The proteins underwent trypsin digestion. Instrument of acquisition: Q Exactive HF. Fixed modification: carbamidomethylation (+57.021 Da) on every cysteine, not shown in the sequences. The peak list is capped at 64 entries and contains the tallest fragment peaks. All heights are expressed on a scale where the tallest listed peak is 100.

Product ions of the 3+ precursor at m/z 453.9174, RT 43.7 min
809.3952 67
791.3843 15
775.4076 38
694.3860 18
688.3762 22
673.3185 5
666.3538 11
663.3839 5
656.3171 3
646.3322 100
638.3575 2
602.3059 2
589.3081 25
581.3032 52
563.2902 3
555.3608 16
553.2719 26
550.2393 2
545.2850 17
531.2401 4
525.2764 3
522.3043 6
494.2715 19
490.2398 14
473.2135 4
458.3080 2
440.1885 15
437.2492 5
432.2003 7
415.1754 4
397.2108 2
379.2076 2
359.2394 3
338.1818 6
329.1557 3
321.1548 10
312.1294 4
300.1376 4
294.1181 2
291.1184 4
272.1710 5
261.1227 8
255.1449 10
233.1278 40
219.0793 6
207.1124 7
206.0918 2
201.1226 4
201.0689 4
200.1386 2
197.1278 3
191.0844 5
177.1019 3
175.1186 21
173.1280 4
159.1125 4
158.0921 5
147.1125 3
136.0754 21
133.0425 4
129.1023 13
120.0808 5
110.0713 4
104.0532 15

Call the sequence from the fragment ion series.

With a charge of 3+, the precursor at m/z 453.9174 amounts to 1358.730 Da as a neutral molecule.

Take water plus a proton (19.018) as the start and read the y series from the C-terminus:
y1 175.1186: +156.1008 = R
y2 338.1818: +163.0632 = Y
y3 437.2492: +99.0674 = V
y4 494.2715: +57.0223 = G
y5 581.3032: +87.0317 = S
y6 694.3860: +113.0828 = L/I
Difference between MH+ and the last y ion: 665.35 = an unresolved gap

Starting from a proton (1.007), the b series reads from the N-terminus:
b 312.1294: +311.1221 = an unresolved gap
b 440.1885: +128.0591 = Q
b 553.2719: +113.0834 = L/I
b 666.3538: +113.0819 = L/I

From these steps alone: [311.1221]QLLLSGVYR. Leu and Ile weigh the same, so both are written L.

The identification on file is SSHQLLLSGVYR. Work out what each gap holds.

311.1221 Da is SSH, whose residues add up to 311.123.
Peptide mass: 1358.731 Da (calculated).

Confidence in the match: very strong
Ion assignments:
175.1186  y1
338.1818  y2
437.2492  y3
494.2715  y4
581.3032  y5
694.3860  y6
312.1294  b3
440.1885  b4
553.2719  b5
666.3538  b6
158.0921  y1-NH3
321.1548  y2-NH3
563.2902  y5-H2O
294.1181  b3-H2O
525.2764  a5
638.3575  a6
379.2076  internal HQL
110.0713  immonium H
136.0754  immonium Y
Probable co-eluting peptide: MSVVWER [z=2] - b2 219.0793, y3 490.2398, y4 589.3081, y5 688.3762, y6 775.4076